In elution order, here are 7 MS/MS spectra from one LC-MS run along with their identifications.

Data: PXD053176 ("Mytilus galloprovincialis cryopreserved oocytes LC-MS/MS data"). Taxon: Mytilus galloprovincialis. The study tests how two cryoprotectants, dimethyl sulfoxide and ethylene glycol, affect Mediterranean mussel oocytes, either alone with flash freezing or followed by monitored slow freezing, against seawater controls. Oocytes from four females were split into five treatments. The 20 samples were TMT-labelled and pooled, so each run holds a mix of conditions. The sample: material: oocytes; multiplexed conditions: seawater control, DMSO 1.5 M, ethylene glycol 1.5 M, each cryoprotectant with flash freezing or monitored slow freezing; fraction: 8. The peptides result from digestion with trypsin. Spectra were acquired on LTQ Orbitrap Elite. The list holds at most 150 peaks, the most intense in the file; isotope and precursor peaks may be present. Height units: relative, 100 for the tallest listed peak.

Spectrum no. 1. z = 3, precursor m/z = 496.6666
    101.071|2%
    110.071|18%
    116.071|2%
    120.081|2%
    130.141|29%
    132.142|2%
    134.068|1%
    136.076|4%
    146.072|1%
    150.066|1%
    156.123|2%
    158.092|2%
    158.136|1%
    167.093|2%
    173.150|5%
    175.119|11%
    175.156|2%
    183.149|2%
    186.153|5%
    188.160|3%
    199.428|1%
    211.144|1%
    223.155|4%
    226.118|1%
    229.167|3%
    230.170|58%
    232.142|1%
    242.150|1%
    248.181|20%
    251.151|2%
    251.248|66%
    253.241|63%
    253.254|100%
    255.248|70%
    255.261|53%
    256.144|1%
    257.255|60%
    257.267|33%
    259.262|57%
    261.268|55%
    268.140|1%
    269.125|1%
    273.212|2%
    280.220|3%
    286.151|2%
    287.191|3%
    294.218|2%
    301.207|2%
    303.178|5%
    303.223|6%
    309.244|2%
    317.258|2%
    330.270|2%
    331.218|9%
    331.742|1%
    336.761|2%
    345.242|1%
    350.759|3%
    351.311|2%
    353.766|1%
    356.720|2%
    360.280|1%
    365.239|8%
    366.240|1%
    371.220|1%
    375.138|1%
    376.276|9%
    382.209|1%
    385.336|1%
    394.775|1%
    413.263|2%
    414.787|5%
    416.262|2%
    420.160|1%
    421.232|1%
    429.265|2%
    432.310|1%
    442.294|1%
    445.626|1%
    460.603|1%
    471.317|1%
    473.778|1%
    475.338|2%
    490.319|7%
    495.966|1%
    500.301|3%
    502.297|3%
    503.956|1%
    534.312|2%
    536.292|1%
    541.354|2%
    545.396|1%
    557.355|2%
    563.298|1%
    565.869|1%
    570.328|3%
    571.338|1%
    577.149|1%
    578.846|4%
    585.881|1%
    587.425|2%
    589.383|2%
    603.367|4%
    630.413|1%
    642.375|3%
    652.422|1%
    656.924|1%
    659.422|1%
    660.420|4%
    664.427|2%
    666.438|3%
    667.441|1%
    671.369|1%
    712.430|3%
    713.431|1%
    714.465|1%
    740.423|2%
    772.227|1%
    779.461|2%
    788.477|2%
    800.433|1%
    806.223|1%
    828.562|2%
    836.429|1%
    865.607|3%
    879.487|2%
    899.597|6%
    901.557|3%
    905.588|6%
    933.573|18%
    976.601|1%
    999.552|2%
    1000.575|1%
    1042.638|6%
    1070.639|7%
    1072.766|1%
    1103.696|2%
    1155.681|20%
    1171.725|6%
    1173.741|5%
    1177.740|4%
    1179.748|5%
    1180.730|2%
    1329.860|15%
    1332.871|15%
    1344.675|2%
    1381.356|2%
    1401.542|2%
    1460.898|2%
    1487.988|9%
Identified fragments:
101.071: Q immonium
130.141: reporter ion
230.170: intact tag
294.218: b1^2
350.759: b2^2
376.276: y1
414.787: b3^2
490.319: y2
587.425: b1
589.383: y3
660.420: y4
788.477: y5
828.562: b3
899.597: b4
901.557: y6
1487.988: precursor
Leading candidate: [+229.1629]-K[+229.1629]IQAVNK[+229.1629] (0.90)
Modifications: a TMT 6/10/11-plex tag on the N-terminus, a TMT 6/10/11-plex tag on K1 and a TMT 6/10/11-plex tag on K7; Mass error: -1.6 ppm; Backbone bonds with an ion: 6 of 6; Residues the ladder does not order: none

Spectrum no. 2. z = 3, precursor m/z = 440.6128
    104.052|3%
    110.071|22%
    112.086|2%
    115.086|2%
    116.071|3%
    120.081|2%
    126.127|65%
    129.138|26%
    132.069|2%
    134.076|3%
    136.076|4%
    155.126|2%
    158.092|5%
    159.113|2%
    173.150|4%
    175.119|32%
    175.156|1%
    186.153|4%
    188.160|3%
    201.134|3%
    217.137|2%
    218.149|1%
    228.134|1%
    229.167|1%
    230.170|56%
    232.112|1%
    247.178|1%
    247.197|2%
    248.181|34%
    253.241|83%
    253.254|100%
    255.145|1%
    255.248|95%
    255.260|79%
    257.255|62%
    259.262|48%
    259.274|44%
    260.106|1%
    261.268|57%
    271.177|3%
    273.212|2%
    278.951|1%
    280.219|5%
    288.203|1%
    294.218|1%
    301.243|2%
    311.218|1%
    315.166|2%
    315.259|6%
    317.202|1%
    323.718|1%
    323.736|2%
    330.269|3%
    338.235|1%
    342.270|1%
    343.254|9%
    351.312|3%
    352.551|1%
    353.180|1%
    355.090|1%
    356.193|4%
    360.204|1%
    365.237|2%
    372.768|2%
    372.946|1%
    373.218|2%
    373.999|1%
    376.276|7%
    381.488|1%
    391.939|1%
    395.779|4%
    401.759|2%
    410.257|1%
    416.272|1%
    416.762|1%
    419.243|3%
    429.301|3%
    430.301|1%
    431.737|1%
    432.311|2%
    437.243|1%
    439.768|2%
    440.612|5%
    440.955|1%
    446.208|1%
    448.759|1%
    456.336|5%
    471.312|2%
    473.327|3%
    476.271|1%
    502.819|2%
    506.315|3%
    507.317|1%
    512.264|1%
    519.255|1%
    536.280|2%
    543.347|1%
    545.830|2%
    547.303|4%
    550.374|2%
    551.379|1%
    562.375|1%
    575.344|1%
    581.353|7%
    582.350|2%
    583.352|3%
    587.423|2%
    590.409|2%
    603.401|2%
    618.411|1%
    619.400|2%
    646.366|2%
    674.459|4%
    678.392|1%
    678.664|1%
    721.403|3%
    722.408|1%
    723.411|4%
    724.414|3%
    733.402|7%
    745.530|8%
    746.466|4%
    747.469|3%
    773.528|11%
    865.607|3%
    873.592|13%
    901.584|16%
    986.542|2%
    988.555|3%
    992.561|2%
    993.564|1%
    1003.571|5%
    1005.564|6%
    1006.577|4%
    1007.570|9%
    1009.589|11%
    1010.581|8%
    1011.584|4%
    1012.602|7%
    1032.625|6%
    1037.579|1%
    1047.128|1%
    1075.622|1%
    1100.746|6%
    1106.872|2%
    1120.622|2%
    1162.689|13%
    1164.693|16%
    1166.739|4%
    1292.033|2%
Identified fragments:
104.052: M immonium
112.086: R-NH3 immonium
126.127: reporter ion
129.138: reporter ion
158.092: y1-NH3
175.119: y1
230.170: intact tag
271.177: y2-NH3
288.203: y2
294.218: b1^2
419.243: y3
440.612: precursor^3
547.303: y4
587.423: b1
646.366: y5
674.459: b2
733.402: y6
745.530: a3
773.528: b3
873.592: a4
901.584: b4
1032.625: b5
Leading candidate: [+229.1629]-K[+229.1629]SVQMLR (0.90)
Modifications: a TMT 6/10/11-plex tag on the N-terminus and a TMT 6/10/11-plex tag on K1; Mass error: +0.4 ppm; Backbone bonds with an ion: 6 of 6; Residues the ladder does not order: none

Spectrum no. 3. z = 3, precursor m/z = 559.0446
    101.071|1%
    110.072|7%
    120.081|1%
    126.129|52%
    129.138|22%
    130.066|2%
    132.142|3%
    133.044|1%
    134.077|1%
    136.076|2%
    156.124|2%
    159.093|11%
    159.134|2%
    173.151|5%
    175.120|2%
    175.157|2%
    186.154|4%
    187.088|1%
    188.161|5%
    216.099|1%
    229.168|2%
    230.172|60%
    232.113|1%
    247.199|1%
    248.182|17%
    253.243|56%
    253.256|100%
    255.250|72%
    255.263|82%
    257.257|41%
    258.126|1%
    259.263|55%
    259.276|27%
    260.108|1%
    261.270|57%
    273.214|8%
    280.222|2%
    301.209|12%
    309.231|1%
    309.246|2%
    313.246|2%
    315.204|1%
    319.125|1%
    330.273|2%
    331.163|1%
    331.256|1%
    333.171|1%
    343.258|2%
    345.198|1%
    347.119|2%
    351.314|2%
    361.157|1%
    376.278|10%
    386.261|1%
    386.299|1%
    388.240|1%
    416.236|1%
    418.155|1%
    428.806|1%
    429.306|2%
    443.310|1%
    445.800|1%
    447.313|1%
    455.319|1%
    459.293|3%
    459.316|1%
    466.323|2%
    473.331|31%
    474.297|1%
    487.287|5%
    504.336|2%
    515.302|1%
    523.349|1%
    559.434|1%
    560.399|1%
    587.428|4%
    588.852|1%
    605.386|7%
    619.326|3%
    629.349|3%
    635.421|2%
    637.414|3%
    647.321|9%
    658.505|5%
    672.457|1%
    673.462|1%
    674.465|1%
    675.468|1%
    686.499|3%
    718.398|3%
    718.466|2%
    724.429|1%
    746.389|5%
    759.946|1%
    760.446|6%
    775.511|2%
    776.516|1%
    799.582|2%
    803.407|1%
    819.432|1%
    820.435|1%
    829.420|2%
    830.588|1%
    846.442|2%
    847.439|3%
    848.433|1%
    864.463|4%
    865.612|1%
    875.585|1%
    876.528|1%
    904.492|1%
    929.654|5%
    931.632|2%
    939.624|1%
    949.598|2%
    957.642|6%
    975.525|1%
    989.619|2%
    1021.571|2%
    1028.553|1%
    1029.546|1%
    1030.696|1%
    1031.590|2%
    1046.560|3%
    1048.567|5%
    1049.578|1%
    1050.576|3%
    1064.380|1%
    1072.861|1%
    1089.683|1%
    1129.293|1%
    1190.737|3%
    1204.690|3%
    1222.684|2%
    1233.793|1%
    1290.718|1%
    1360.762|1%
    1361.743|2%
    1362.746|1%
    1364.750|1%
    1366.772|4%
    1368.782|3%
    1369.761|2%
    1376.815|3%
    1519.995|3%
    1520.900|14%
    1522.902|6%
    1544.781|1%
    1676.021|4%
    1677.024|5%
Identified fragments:
101.071: Q immonium
126.129: reporter ion
129.138: reporter ion
230.172: intact tag
376.278: y1
428.806: b4^2
504.336: y2
587.428: b1
605.386: y3
658.505: a2
686.499: b2
718.466: y4
799.582: b3
876.528: y6
929.654: a5
957.642: b5
989.619: y7
Leading candidate: [+229.1629]-K[+229.1629]VLGTITQK[+229.1629] (0.90)
Modifications: a TMT 6/10/11-plex tag on the N-terminus, a TMT 6/10/11-plex tag on K1 and a TMT 6/10/11-plex tag on K9; Mass error: +6.4 ppm; Backbone bonds with an ion: 8 of 8; Residues the ladder does not order: none
Probably co-isolated: [+229.1629]-AWC[+57.0215]VTK[+229.1629]PK[+229.1629] (3+, m/z 559.68): y2 473.331, b2 487.287, b3 647.321, b4 746.389, y3 830.588, b5 847.439, y4 931.632, y6 1190.737, b6 1204.690, y7 1376.815

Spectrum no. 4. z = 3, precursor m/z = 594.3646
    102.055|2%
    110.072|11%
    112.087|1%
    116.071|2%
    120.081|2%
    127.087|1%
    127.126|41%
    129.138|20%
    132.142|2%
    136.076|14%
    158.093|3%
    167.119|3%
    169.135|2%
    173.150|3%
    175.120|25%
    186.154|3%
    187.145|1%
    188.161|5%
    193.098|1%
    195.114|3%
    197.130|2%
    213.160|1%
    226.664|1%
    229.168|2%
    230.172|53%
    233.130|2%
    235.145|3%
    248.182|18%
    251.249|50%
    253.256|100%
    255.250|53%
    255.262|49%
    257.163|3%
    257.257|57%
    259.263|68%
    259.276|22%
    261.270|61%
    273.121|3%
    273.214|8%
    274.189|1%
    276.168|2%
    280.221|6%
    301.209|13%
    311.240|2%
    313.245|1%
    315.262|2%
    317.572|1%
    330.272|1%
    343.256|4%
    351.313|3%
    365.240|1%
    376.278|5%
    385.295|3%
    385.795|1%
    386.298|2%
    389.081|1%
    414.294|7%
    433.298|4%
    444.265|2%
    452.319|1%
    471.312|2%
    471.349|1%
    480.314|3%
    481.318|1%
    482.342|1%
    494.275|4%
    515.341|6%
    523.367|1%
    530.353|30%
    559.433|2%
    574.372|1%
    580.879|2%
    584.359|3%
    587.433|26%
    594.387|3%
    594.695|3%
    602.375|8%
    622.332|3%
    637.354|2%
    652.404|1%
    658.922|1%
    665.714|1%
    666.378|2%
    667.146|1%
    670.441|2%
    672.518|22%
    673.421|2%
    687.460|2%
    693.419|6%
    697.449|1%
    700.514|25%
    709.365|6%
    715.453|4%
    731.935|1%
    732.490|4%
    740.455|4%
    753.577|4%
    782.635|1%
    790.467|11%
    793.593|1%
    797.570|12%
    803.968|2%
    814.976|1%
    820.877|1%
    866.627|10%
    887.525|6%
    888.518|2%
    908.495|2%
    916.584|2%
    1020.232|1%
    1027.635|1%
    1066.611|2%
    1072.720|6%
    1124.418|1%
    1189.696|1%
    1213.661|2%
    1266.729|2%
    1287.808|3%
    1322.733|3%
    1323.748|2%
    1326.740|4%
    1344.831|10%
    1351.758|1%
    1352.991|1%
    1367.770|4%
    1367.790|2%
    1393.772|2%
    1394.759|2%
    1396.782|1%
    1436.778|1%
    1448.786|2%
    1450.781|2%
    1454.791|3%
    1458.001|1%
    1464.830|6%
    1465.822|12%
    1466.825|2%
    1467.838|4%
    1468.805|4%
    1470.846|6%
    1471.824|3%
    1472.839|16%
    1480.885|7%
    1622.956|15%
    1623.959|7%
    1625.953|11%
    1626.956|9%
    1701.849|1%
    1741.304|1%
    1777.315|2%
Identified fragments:
112.087: R-NH3 immonium
127.126: reporter ion
129.138: reporter ion
136.076: Y immonium
158.093: y1-NH3
175.120: y1
230.172: intact tag
257.163: y2-NH3
273.214: a1
274.189: y2
301.209: b1
414.294: b2
494.275: y4
515.341: b3
584.359: b4-H2O
602.375: b4
622.332: y5
687.460: a5
697.449: b5-H2O
709.365: y6
715.453: b5
731.935: y11-H2O^2
1072.720: b6
1266.729: y9
1287.808: b8
1344.831: b9
1367.790: y10
1480.885: y11
Leading candidate: [+229.1629]-ALTSLK[+229.1629]SQGYVR (0.90)
Modifications: a TMT 6/10/11-plex tag on the N-terminus and a TMT 6/10/11-plex tag on K6; Mass error: +6.0 ppm; Backbone bonds with an ion: 11 of 11; Residues the ladder does not order: none

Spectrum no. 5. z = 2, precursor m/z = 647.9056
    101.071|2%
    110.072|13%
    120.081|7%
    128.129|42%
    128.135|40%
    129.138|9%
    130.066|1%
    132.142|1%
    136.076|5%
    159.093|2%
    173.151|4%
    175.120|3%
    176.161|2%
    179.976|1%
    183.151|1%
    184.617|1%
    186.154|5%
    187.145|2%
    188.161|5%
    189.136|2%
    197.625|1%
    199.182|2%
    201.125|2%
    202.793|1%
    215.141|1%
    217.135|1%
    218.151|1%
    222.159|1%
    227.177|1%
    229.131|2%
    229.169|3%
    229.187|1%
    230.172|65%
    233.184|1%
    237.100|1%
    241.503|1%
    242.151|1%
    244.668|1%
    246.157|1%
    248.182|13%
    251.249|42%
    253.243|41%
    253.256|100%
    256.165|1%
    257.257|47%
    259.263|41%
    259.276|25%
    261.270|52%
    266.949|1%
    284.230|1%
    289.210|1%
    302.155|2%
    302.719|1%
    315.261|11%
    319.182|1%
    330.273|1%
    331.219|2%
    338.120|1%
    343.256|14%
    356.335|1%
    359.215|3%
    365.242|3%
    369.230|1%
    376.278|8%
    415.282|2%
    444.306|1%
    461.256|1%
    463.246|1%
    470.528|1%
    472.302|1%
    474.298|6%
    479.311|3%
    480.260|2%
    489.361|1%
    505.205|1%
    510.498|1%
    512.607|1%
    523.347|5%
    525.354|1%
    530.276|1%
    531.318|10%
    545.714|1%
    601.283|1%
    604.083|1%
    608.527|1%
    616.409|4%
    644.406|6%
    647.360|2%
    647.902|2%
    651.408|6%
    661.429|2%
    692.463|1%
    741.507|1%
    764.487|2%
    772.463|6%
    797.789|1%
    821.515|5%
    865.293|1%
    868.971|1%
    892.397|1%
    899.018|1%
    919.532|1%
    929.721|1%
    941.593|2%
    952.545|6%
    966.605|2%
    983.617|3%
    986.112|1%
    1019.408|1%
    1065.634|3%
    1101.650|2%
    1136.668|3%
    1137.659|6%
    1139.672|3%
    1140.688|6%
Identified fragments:
101.071: Q immonium
120.081: F immonium
128.129: reporter ion
128.135: reporter ion
129.138: reporter ion
230.172: intact tag
315.261: a1
343.256: b1
376.278: y1
474.298: b2
523.347: y2
531.318: b3
616.409: a4
644.406: b4
647.902: precursor^2
651.408: y3
764.487: y4
772.463: b5
821.515: y5
919.532: b6
Leading candidate: [+229.1629]-IMGLQFK[+229.1629] (0.90)
Modifications: a TMT 6/10/11-plex tag on the N-terminus and a TMT 6/10/11-plex tag on K7; Mass error: +6.3 ppm; Backbone bonds with an ion: 6 of 6; Residues the ladder does not order: none

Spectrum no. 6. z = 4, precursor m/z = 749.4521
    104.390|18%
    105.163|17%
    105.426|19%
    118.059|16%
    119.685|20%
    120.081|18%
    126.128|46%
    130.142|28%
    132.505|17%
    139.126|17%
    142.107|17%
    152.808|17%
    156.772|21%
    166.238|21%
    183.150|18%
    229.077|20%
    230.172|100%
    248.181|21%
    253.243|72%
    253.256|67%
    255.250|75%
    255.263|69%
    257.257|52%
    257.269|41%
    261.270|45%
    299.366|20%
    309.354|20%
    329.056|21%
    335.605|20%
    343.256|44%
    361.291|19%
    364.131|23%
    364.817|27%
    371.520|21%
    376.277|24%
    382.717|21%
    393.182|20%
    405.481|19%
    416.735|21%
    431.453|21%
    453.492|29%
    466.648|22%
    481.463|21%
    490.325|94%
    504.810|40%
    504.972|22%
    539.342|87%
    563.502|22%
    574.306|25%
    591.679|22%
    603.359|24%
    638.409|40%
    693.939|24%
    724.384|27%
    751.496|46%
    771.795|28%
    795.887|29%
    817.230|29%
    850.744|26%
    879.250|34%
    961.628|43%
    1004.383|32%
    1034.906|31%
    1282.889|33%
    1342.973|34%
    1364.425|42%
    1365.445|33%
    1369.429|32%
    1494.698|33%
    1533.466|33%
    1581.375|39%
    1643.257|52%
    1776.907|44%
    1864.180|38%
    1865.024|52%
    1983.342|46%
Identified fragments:
120.081: F immonium
126.128: reporter ion
130.142: reporter ion
230.172: intact tag
343.256: b1
376.277: y1
490.325: b2
539.342: y2
638.409: y3
751.496: y4
961.628: y6
Leading candidate: [+229.1629]-LFPPWIK[+229.1629]PADSEPPPLLVYK[+229.1629] (0.90)
Modifications: a TMT 6/10/11-plex tag on the N-terminus, a TMT 6/10/11-plex tag on K7 and a TMT 6/10/11-plex tag on K20; Mass error: +6.3 ppm; Backbone bonds with an ion: 7 of 19; Residues the ladder does not order: P3-P14, P15-L16

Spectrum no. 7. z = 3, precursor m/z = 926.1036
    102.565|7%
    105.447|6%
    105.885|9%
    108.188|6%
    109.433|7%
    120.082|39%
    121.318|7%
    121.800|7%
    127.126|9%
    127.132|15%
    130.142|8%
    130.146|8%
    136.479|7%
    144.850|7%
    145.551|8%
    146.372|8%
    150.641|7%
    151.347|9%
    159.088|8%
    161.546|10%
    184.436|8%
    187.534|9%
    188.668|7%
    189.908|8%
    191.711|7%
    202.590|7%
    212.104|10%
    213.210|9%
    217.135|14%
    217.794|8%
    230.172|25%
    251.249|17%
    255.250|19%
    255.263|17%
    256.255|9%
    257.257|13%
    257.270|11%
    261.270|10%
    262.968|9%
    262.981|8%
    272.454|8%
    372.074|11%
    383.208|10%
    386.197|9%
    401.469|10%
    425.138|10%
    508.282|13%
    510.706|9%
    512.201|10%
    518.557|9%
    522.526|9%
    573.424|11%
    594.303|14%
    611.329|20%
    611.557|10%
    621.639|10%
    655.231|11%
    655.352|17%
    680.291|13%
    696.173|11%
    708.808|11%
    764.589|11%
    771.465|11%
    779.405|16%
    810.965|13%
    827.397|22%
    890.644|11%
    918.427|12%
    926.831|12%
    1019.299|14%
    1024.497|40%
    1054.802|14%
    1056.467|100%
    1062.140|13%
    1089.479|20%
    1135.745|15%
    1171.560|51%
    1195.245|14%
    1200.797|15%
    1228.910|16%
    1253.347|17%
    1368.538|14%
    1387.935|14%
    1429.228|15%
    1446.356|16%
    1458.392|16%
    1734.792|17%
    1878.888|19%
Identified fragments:
120.082: F immonium
127.126: reporter ion
127.132: reporter ion
130.142: reporter ion
130.146: reporter ion
212.104: internal PGG
230.172: intact tag
383.208: y4-NH3
508.282: b2
594.303: y7-NH3
611.329: y7
655.352: b3
827.397: b5
918.427: y20^2
1024.497: y13
1056.467: b7
1171.560: y14
1734.792: b13-H2O
Leading candidate: [+229.1629]-MFFGDNDPFASFFGGGGGQPGGPGAR (0.90)
Modifications: a TMT 6/10/11-plex tag on the N-terminus; Mass error: +6.7 ppm; Backbone bonds with an ion: 8 of 25; Residues the ladder does not order: M1-F2, G4-D5, P8-F12, G14-Q19, P20-R26